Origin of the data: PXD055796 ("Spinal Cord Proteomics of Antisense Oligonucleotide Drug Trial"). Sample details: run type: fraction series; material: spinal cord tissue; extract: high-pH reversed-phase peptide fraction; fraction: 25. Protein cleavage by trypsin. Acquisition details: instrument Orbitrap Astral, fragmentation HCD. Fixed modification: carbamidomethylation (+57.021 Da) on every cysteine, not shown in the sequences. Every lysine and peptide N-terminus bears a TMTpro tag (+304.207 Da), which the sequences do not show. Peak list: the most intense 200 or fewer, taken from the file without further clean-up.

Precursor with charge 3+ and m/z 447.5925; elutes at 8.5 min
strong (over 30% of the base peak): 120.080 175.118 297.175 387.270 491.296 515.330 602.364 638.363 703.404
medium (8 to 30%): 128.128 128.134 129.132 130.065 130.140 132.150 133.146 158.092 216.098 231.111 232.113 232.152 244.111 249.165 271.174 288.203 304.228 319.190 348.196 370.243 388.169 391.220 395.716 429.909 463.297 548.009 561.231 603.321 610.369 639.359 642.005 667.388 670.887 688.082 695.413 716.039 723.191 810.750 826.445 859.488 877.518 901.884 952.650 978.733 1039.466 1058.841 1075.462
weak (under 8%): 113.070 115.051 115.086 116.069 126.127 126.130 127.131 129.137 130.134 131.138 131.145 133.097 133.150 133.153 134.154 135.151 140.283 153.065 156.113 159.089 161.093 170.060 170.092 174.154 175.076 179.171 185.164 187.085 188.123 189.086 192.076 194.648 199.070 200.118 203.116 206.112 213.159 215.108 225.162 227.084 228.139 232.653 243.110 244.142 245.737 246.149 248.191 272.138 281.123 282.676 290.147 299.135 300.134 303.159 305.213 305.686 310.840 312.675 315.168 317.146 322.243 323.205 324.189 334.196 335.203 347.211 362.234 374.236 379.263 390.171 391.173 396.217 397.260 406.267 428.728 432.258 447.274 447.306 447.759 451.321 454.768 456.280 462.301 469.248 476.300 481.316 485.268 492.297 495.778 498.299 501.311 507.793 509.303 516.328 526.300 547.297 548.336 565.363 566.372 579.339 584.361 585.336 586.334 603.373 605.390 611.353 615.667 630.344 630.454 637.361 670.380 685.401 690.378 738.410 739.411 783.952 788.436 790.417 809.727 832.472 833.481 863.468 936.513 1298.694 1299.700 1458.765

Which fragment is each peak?
175.118 -> y1 +R, 288.203 -> y2 +I, 387.270 -> y3 +V, 515.330 -> y4 +Q, 602.364 -> y5 +S, 703.404 -> y6 +T, 491.296 -> b1 +W, 638.363 -> b2 +F, 739.411 -> b3 +T, 826.445 -> b4 +S, 158.092 -> y1-NH3, 271.174 -> y2-NH3, 370.243 -> y3-NH3, 498.299 -> y4-NH3, 584.361 -> y5-H2O, 585.336 -> y5-NH3, 685.401 -> y6-H2O, 832.472 -> y7-H2O, 463.297 -> a1, 610.369 -> a2, 670.887 -> parent++, 161.093 -> int TS-CO, 185.164 -> int VI-CO, 189.086 -> int TS, 213.159 -> int VI, 216.098 -> int SQ, 299.135 -> int TSQ-H2O, 315.168 -> int SQV, 317.146 -> int TSQ, 120.080 -> immonium F, 159.089 -> immonium W, 305.213 -> tag ion, 126.127 -> reporter, 126.130 -> reporter, 127.131 -> reporter, 128.128 -> reporter, 128.134 -> reporter, 129.132 -> reporter, 129.137 -> reporter, 130.134 -> reporter, 130.140 -> reporter, 131.138 -> reporter, 131.145 -> reporter, 132.150 -> reporter, 133.146 -> reporter, 133.150 -> reporter, 133.153 -> reporter, 134.154 -> reporter, 135.151 -> reporter, 492.297 -> b1 M+1, 516.328 -> y4 M+1, 603.373 -> y5 M+1, 833.481 -> y7-H2O M+1

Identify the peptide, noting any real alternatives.
* WFTSQVIR - 99%

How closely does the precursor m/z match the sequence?
We calculate m/z 447.5930, so the error is -1.2 ppm.

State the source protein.
Cytoplasmic dynein 1 heavy chain 1 (DYNC1H1, Q14204), residues 3053 to 3060.

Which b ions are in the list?
b1, b2, b3 and b4.

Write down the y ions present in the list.
y1, y2, y3, y4, y5 and y6.